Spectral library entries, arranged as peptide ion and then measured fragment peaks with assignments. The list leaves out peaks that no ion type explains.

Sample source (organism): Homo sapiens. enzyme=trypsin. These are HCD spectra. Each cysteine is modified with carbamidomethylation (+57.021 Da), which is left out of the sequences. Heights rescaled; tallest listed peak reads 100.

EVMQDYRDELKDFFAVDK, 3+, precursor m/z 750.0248
(120.08;9) <imm F> | (129.10;42) <y1-H2O+>
(130.09;15) <y1-NH3+> | (147.11;25) <y1+>
(201.12;100) <a2+> | (211.11;13) <b2-H2O+>
(229.12;42) <b2+> | (244.13;7) <y2-H2O+>
(260.11;10) <int. MQ> | (262.14;46) <y2+>
(342.15;11) <b3-H2O+> | (361.21;15) <y3+>
(375.13;6) <int. MQD> | (410.17;7) <int. DFF>
(432.24;16) <y4+> | (481.21;11) <int. DFFA>
(485.26;12) <y8++> | (541.80;11) <y9++>
(579.31;11) <y5+> | (597.31;6) <y10-H2O++>
(673.99;20) <y16+++> | (708.37;5) <y6-H2O+>
(726.38;20) <y6+> | (744.02;53) <precursor-H2O+++>
(744.35;85) <precursor-NH3+++> | (752.84;5) <b12-H2O++>
(761.84;5) <b12++> | (823.41;33) <y13++>
(841.41;45) <y7+> | (872.42;8) <y14-NH3++>
(880.93;20) <y14++> | (881.43;24) <y14++ isotope>
(935.95;7) <y15-H2O++> | (936.45;15) <y15-NH3++>
(944.96;33) <y15++> | (945.46;43) <y15++ isotope>
(969.51;15) <y8+> | (1001.47;6) <y16-H2O++>
(1010.48;63) <y16++> | (1010.98;98) <y16++ isotope>
(1019.43;6) <b8-H2O+> | (1042.97;6) <b17-NH3++>
(1148.47;15) <b9-H2O+> | (1166.48;14) <b9+>
(1261.55;14) <b10-H2O+> | (1279.57;13) <b10+>
Certainty: secure